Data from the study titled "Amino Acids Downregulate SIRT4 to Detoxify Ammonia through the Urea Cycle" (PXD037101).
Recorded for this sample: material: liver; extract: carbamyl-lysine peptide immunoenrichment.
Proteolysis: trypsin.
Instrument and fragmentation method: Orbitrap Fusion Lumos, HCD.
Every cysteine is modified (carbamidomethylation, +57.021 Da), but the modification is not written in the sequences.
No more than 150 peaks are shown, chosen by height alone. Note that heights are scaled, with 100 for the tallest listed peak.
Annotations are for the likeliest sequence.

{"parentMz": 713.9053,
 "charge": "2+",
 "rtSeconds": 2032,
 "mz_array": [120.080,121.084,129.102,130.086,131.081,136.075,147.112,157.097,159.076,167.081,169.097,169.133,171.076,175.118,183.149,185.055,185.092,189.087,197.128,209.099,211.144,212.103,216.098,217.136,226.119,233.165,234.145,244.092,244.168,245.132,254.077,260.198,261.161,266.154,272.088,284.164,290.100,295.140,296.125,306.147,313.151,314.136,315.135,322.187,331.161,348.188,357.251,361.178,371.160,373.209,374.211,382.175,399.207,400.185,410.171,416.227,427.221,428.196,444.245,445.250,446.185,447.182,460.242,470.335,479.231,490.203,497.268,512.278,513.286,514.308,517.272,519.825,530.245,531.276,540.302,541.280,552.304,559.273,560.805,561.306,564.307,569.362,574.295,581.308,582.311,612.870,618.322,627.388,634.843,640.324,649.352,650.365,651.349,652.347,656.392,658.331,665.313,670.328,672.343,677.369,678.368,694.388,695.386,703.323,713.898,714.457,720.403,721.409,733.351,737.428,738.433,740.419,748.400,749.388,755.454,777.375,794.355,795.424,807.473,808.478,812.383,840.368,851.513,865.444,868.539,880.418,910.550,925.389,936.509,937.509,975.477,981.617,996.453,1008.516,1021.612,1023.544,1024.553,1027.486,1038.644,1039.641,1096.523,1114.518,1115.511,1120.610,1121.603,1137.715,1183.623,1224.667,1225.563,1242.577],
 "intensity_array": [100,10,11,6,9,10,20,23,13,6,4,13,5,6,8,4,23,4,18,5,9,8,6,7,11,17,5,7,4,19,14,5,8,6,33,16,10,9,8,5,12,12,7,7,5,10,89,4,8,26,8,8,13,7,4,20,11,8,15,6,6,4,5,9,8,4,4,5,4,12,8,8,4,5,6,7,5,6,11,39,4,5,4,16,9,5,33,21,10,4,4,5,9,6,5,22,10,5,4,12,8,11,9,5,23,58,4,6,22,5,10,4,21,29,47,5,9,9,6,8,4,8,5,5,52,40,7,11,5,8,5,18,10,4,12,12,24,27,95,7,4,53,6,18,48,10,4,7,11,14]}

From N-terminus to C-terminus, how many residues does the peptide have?
Residues: 13.

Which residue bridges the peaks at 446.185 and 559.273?
Gap of 113.088 observed, consistent with residue mass 113.084 for leucine or isoleucine (L/I).

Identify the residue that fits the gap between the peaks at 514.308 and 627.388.
The distance between the peaks is 113.080, which fits the residue mass of leucine or isoleucine (L/I), 113.084.

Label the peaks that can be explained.
147.112 is y1 | 244.168 is y2 | 514.308 is y4 | 627.388 is y5 | 755.454 is y6 | 868.539 is y7 | 981.617 is y8 | 1038.644 is y9 | 519.825 is y9++ | 1137.715 is y10 | 569.362 is y10++ | 612.870 is y11++ | 656.392 is y12++ | 290.100 is b3 | 446.185 is b5 | 559.273 is b6 | 1183.623 is b11 | 129.102 is y1-H2O | 130.086 is y1-NH3 | 738.433 is y6-NH3 | 851.513 is y7-NH3 | 1021.612 is y9-NH3 | 185.055 is b2-H2O | 272.088 is b3-H2O | 371.160 is b4-H2O | 531.276 is a6 | 331.161 is internal SSVG | 1039.641 is y9 isotope

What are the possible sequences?
1. N[Deamidated]SSVGLIQLNRPK - 0.98

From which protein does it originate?
Enoyl-CoA hydratase, mitochondrial (Echs1, Q8BH95), residues 44 to 56 (not unique: other genes encoding it, 1).

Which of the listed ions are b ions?
b3, b5, b6 and b11.